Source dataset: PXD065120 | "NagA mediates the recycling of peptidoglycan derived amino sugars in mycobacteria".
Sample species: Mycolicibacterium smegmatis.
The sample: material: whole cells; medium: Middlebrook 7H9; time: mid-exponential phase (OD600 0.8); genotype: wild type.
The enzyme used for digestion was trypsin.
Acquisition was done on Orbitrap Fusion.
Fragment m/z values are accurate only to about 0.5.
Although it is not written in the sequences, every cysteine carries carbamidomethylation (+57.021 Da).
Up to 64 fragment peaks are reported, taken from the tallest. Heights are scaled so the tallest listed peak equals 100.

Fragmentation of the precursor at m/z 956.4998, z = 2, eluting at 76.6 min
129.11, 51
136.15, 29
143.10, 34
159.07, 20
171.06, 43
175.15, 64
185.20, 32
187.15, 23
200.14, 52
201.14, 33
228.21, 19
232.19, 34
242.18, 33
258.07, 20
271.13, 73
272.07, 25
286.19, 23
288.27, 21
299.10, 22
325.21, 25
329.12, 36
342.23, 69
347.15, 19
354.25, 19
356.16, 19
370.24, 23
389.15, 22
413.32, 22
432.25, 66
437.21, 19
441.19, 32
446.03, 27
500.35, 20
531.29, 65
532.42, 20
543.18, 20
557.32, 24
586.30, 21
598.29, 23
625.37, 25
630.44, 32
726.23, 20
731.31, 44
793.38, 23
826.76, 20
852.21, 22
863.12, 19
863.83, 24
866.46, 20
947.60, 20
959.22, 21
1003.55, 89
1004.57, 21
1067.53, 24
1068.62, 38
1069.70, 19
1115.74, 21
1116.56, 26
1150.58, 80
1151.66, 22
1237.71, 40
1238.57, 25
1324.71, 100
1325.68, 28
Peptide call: VAAQAFSSFSNATVVTVGR (confident)
Modified residues: none
Calculated mass: 1910.9850 Da
Mass error: +0.0 ppm
Share of listed intensity explained: 49%
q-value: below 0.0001
Protein: FeS assembly protein SufD (MSMEI_3044, I7FLB0)
Location: 103-121
Residues whose order the peaks leave open: V1-A2, S10-A12, T16-V17
Ions assigned:
m/z 143.10: a2
m/z 171.06: b2
m/z 175.15: y1
m/z 232.19: y2
m/z 242.18: b3
m/z 342.23: a4
m/z 370.24: b4
m/z 413.32: a5
m/z 432.25: y4
m/z 441.19: b5
m/z 531.29: y5
m/z 532.42: y5 iso1
m/z 630.44: y6
m/z 731.31: y7
m/z 947.60: p-H2O(2+)
m/z 1003.55: y10
m/z 1004.57: y10 iso1
m/z 1150.58: y11
m/z 1151.66: y11 iso1
m/z 1237.71: y12
m/z 1238.57: y12 iso1
m/z 1324.71: y13
m/z 1325.68: y13 iso1